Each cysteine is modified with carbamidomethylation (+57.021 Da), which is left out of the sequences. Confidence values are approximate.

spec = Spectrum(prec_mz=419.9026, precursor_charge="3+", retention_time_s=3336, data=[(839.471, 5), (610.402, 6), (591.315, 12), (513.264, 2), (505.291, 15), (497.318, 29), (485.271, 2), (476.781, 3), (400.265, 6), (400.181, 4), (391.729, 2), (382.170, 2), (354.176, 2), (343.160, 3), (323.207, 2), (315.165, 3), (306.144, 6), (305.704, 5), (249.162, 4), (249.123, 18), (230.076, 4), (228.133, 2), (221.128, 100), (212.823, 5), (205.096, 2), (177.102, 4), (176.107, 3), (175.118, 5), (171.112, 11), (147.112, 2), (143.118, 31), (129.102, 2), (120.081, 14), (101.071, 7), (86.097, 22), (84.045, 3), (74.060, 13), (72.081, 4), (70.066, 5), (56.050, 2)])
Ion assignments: 221.128 is a2, 143.118 is int(GI-CO), 497.318 is y4, 86.097 is L/I immonium, 249.123 is b2, 505.291 is y10^2, 120.081 is F immonium, 74.060 is a1, 171.112 is int(GI), 306.144 is b3, 400.265 is y3, 610.402 is y5, 839.471 is y8, 175.118 is y1, 70.066 is P immonium, 305.704 is y5^2, 249.162 is y4^2, 177.102 is int(FG-CO), 230.076 is int(GGD), 476.781 is y9^2, 343.160 is int(IGGD), 228.133 is int(GIG), 205.096 is int(FG), 323.207 is int(PPK), 391.729 is y7^2
Match: TFGIGGDLPPKR
Conf.: 0.99
PTMs: none
Formula: C57H92N16O16
Theoretical neutral mass: 1256.6877 Da
Error: -1.4 ppm
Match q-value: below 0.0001
Protein match: 60S ribosomal protein L8 (CNAG_05555, J9VX05)
Residues: 33-44
Protein's organism: Cryptococcus neoformans
Order not fixed by the main ion series: T1-F2, G6-D7, P10-K11

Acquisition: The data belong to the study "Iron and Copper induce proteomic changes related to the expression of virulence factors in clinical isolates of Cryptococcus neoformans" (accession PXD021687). organism=Cryptococcus neoformans VNI. Conditions of this sample: strain: clinical isolate 2807 (VNI); material: cytoplasmic protein extract of yeast cells; medium: minimal medium. The proteins underwent trypsin digestion. Spectrometer: Q Exactive HF.